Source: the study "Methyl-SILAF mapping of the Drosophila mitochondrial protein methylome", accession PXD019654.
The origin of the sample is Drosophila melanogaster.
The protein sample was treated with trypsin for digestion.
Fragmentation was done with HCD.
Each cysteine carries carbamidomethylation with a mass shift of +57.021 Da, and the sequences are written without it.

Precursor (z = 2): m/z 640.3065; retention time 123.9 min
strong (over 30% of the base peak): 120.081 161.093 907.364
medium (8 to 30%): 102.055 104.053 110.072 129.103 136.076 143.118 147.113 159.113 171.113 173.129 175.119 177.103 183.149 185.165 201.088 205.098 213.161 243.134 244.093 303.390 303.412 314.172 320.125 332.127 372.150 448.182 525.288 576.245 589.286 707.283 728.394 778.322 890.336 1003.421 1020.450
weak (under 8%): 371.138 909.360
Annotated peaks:
  102.055 immonium E
  104.053 immonium M
  120.081 immonium F
  143.118 int. VA-CO
  161.093 y2+
  171.113 int. VA
  177.103 a2+
  185.165 int. LV-CO
  201.088 int. AE
  205.098 b2+
  213.161 int. LV
  243.134 int. EL
  244.093 int. DQ
  314.172 int. AEL
  320.125 b3+
  332.127 int. MAE
  372.150 int. DQQ
  448.182 b4+
  576.245 b5+
  707.283 b6+
  778.322 b7+
  890.336 b8-NH3+
  907.364 b8+
  1003.421 b9-NH3+
  1020.450 b9+
Peptide call: GFDQQMAELVAA
Estimated confidence: 99%
Competing matches: none close
Mods: none; Mass error: +5.5 ppm; Bonds covered: 9 of 11; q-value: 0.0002; Source protein: Thioredoxin reductase 1, mitochondrial (Trxr1, P91938); Residues: 329-340; Taxon: Drosophila melanogaster; Order not fixed by the main ion series: G1-F2